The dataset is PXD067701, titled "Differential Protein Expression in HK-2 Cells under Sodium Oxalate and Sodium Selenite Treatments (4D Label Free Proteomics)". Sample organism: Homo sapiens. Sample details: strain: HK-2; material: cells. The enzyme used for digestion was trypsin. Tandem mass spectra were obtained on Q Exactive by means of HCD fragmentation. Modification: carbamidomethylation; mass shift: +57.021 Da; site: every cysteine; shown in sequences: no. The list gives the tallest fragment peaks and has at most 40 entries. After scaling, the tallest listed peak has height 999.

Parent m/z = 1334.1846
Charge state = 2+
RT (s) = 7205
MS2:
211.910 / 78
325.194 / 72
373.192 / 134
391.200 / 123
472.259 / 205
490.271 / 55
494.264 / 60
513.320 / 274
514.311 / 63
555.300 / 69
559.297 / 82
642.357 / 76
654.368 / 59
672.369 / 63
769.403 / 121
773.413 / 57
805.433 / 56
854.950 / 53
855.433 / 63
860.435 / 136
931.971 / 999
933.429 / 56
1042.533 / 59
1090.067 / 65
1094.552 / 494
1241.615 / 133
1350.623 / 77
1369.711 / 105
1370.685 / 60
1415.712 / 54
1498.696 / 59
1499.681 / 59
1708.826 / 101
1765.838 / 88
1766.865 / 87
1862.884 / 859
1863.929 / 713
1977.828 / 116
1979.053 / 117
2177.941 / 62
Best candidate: AAFTVSLDPGPLEQFPHSMEPQLR
Confidence: probable, 90%
Other possibilities: none in contention
Mods: none; Formula: C120H183N31O36S; Cleavages seen: 12 of 23; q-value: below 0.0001; Protein match: mRNA turnover protein 4 homolog (MRTO4, Q9UKD2); Taxon: Homo sapiens; Order not fixed by the main ion series: A1-T4, S6-D8, P11-L12, E13-Q14, P16-H17, P21-R24
Peak labels:
b4-H2O 373.192
b4 391.200
b5-H2O 472.259
b5 490.271
internal-PGPLE 494.264
y4 513.320
b6-H2O 559.297
y5 642.357
b7-H2O 672.369
y6 773.413
y7 860.435
y16(2+) 931.971
y9 1094.552
y10 1241.615
y12 1498.696
y14 1708.826
y15 1765.838